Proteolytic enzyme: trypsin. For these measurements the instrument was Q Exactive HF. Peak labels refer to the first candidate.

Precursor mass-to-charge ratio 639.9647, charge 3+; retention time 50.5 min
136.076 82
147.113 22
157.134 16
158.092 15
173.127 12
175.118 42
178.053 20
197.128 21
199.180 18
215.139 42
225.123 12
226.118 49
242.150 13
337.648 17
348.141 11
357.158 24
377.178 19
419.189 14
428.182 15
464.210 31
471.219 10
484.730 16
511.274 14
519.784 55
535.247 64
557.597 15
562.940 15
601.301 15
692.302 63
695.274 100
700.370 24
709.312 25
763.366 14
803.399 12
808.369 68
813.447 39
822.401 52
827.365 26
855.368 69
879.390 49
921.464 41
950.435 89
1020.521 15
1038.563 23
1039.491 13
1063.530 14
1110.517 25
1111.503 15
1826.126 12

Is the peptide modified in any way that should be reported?
Yes, oxidation on M6 and carbamidomethylation on C12.

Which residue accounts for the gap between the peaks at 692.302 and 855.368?
Between the peaks lies a gap of 163.066, matching tyrosine (Y), for which the residue mass is 163.063.

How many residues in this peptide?
Number of residues: 17.

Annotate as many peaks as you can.
136.076: imm(Y), 158.092: y1-NH3, 175.118: y1, 337.648: b6-H2O++, 348.141: y6++, 377.178: y3, 419.189: b7-H2O++, 428.182: b7++, 464.210: y4, 484.730: b8++, 535.247: y5, 692.302: b6, 695.274: y6, 808.369: y7, 827.365: a7, 855.368: b7, 879.390: y8, 950.435: y9, 1039.491: b9, 1063.530: y10, 1110.517: b10

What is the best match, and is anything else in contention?
1) TRDATM[+15.9949]YLAALC[+57.0215]ASSDR [secure, 99%]
Looks chimeric with: EIPQIVYYQK, 2+, precursor 640.85. Ions: 147.113: y1, 601.301: y4, 700.370: y5, 813.447: y6, 1038.563: y8